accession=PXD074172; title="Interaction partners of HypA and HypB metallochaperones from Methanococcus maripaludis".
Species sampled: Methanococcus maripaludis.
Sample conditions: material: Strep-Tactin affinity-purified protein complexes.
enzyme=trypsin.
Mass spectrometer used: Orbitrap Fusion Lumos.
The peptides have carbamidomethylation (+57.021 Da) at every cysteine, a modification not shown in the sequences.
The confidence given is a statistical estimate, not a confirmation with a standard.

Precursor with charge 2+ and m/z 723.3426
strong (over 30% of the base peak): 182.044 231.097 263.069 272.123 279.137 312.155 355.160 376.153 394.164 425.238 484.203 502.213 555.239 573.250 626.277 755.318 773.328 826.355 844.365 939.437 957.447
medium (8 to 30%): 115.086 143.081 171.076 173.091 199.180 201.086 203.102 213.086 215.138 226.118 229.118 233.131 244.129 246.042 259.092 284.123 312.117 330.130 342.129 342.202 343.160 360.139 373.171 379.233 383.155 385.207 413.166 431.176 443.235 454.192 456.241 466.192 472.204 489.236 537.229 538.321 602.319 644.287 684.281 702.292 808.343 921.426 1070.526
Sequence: AATEEAAEALID[Dehydrated]M[Oxidation]L
P(correct): 0.85
Precursor error: -3.4 ppm | Matched intensity: 73% | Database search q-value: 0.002 | Measured neutral mass: 1444.671 Da | Order not shown by the fragments: M13-L14
Labelled peaks:
115.086,a2
143.081,b2
173.091,int(AT)
201.086,int(EA)
203.102,int(TE-CO)
213.086,int(TE-H2O)
215.138,y2-CH4SO
226.118,b3-H2O
231.097,int(TE)
244.129,b3
259.092,int(EE)
272.123,int(EAA)
279.137,y2
312.117,int(EEA-H2O)
312.155,y3-CH4SO
330.130,int(EEA)
342.129,int(TEE-H2O)
343.160,int(AAEA)
355.160,b4-H2O
360.139,int(TEE)
373.171,b4
376.153,y3
385.207,int(AEAL)
425.238,y4-CH4SO
431.176,int(ATEE)
484.203,b5-H2O
489.236,y4
502.213,b5
538.321,y5-CH4SO
555.239,b6-H2O
573.250,b6
602.319,y5
626.277,b7-H2O
644.287,b7
755.318,b8-H2O
773.328,b8
826.355,b9-H2O
844.365,b9
939.437,b10-H2O
957.447,b10
1070.526,b11